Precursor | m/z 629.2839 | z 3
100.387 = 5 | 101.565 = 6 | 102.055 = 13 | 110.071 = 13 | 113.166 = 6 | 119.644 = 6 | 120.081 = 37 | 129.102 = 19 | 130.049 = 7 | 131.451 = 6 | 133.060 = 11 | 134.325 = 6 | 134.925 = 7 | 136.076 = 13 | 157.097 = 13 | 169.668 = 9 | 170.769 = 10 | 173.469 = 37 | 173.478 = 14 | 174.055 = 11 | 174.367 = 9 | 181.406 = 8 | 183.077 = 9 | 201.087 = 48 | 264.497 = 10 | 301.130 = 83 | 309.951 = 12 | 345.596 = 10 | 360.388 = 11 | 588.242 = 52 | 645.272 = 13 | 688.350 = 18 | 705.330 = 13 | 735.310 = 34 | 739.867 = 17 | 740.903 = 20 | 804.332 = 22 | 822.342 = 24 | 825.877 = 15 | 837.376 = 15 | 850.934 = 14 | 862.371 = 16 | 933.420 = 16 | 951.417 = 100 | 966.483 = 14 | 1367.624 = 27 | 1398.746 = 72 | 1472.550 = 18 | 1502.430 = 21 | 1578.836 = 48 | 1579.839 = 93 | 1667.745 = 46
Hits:
  YHSEAFSINFRDAEEA (prob. 90%)
Chemical formula: C83H116N22O29; Calculated monoisotopic mass: 1884.8279 Da; Mass error: +1.1 ppm; Matched intensity: 42%; Cleavages seen: 7 of 15; Organism: Bos taurus; Neutral mass: 1884.830 Da
Peaks accounted for: 951.42 = y8 | 301.13 = b2 | 588.24 = b5 | 201.09 = y2-18 | 1667.75 = b14 | 120.08 = imm F | 735.31 = b6 | 822.34 = b7 | 804.33 = b7-18 | 837.38 = y7 | 110.07 = imm H | 102.06 = imm E | 136.08 = imm Y

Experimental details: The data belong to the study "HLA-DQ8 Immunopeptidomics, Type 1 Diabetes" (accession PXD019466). Sample from Homo sapiens. Sample details: material: B lymphoblastoid cells (EBV-transformed), HLA-DQ8 immunopurified peptides; extract: anti-HLA-DQ immunoaffinity, acid elution. Take into account that no protease digestion was applied to these peptides. MS/MS acquired on Orbitrap Fusion.